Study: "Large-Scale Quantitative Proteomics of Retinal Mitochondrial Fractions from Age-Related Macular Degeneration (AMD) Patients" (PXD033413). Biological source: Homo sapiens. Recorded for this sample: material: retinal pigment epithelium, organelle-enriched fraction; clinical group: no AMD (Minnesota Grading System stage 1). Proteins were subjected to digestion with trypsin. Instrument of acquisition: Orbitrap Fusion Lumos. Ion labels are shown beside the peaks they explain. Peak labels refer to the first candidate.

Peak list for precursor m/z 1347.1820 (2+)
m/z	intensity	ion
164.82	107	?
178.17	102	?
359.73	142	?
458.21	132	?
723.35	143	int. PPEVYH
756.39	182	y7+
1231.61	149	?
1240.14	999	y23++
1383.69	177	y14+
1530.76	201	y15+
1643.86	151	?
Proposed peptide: VDPPEVYHLLFGPSSALDSQSGLHK, probability 60%; or something unlisted, probability 40%
Observed mass: 2692.349 Da